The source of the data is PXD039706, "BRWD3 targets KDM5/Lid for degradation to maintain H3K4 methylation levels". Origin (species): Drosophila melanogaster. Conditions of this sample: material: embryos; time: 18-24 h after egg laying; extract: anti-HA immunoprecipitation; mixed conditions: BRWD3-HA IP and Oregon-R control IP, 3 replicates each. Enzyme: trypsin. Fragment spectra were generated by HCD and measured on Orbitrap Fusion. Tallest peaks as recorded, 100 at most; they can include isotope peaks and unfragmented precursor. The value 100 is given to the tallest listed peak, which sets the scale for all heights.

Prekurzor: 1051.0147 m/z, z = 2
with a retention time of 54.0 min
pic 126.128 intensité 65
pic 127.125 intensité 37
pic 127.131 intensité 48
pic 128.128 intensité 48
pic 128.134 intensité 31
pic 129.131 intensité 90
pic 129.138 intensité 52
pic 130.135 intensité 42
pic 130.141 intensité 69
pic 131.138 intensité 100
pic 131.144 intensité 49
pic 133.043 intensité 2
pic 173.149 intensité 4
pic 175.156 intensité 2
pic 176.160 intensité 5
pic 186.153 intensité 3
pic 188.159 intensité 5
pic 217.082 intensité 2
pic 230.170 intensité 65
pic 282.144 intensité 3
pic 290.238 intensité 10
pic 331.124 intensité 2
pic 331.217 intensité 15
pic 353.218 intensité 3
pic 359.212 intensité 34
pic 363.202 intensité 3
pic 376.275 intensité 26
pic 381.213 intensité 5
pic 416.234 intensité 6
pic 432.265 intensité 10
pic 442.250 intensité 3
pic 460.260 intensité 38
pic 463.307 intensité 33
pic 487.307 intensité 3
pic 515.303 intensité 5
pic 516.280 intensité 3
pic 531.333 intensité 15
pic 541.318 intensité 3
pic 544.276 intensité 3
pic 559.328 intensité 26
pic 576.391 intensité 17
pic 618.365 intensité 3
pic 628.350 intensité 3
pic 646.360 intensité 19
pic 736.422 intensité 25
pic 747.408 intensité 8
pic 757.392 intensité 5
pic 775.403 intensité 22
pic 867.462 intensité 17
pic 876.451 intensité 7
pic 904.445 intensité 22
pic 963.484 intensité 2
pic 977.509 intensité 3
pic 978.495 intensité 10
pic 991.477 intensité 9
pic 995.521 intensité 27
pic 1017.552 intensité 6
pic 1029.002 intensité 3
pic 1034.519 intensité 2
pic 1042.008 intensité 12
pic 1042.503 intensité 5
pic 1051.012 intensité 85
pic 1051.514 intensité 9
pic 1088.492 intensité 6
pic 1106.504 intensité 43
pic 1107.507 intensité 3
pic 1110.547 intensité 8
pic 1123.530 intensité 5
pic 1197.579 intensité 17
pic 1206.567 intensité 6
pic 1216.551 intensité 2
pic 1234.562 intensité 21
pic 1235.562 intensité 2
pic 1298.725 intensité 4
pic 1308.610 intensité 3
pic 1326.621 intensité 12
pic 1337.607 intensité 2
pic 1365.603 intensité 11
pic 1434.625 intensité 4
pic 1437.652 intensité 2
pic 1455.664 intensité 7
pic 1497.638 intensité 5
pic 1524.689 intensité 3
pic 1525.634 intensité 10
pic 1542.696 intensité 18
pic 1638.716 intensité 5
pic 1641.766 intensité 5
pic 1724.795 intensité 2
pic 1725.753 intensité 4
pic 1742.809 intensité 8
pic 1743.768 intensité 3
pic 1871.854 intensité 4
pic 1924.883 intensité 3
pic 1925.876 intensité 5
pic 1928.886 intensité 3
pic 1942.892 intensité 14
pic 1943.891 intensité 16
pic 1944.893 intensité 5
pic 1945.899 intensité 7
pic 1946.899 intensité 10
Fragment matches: 126.128 tag reporter | 127.125 tag reporter | 127.131 tag reporter | 128.128 tag reporter | 128.134 tag reporter | 129.131 tag reporter | 129.138 tag reporter | 130.135 tag reporter | 130.141 tag reporter | 131.138 tag reporter | 131.144 tag reporter | 133.043 imm C(cam) | 217.082 int(SE) | 230.170 whole tag | 331.124 int(SDQ) | 331.217 a1 | 359.212 b1 | 376.275 y1 | 432.265 a2 | 442.250 b2-H2O | 460.260 b2 | 463.307 y2 | 531.333 a3 | 541.318 b3-H2O | 559.328 b3 | 576.391 y3 | 618.365 a4 | 628.350 b4-H2O | 646.360 b4 | 736.422 y4 | 747.408 a5 | 757.392 b5-H2O | 775.403 b5 | 867.462 y5 | 876.451 a6 | 904.445 b6 | 963.484 a7 | 977.509 y6-H2O | 978.495 y6-NH3 | 991.477 b7 | 995.521 y6 | 1042.008 parent-H2O++ | 1042.503 parent-H2O++ isotope | 1051.012 parent++ | 1051.514 parent++ isotope | 1088.492 b8-H2O | 1106.504 b8 | 1107.507 b8 isotope | 1110.547 y7 | 1197.579 y8 | 1206.567 a9 | 1216.551 b9-H2O | 1234.562 b9 | 1235.562 b9 isotope | 1308.610 y9-H2O | 1326.621 y9 | 1337.607 a10 | 1365.603 b10 | 1437.652 y10-H2O | 1455.664 y10 | 1497.638 a11 | 1524.689 y11-H2O | 1525.634 b11 | 1542.696 y11 | 1638.716 b12 | 1641.766 y12 | 1724.795 y13-H2O | 1725.753 b13 | 1742.809 y13
Best candidate: [TMT6plex]-ETVSEESDQMC[Carbamidomethyl]LSK[TMT6plex]
Chance of being right: 99%
Could also be: nothing close
Molecular formula: C80[13C]8H147N19[15N]2O33S2; Theoretical neutral mass: 2100.0121 Da; Protein match: Eukaryotic translation elongation factor 2 (eEF2, P13060); Organism: Drosophila melanogaster; Measured neutral mass: 2100.015 Da; Order not fixed by the main ion series: none